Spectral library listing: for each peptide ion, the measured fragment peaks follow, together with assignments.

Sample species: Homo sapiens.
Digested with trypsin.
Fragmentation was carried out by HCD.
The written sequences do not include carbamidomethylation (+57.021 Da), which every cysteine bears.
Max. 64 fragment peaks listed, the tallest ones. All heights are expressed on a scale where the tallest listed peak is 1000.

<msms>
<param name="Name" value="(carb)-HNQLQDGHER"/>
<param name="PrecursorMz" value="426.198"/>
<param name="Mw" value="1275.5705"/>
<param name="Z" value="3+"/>
<mz>129.1026 136.0758 153.0773 175.1192 181.0723 195.0881 221.1142 226.0826 237.1236 237.6084 243.1087 249.6247 252.1092 271.6622 278.0885 286.1518 295.1154 304.1618 312.1421 355.2086 362.1586 362.6542 368.1567 378.1522 380.1680 386.1788 386.2138 389.1211 404.2332 405.2000 406.1472 406.1841 410.8757 413.8611 419.5354 423.1740 430.2044 441.2204 444.7270 456.1822 473.2100 493.2523 498.2425 500.2922 508.2635 519.2321 525.2896 536.2576 537.7598 542.3156 550.7496 559.2648 563.3309 564.3333 576.2569 585.2993 587.2241 604.2509 613.2695 636.3216 724.3019 741.3284 751.3146 854.4092</mz>
<relInt>100 198 236 692 945 107 288 113 808 117 161 333 237 124 172 213 287 448 91 143 260 286 175 97 454 161 103 270 157 170 582 154 633 92 1000 359 126 291 221 165 396 218 976 107 93 125 801 120 448 172 203 116 145 162 222 459 117 319 840 244 480 373 118 142</relInt>
<label>"" "" "a1" "y1" "b1" "internal-GH" "y3²⁺" "" "" "" "internal-NQ" "y4²⁺" "" "" "b2-NH3" "y2-H2O" "b2" "y2" "" "" "y6-H2O²⁺" "y6-NH3²⁺" "" "" "" "" "" "" "" "" "b3-NH3" "" "" "" "" "b3" "" "y3" "" "" "" "" "y4" "" "a4" "b4-NH3" "" "b4" "" "" "" "" "" "" "" "" "" "" "y5" "" "y6-NH3" "y6" "" "y7"</label>
</msms>
Chance of being right: 0.99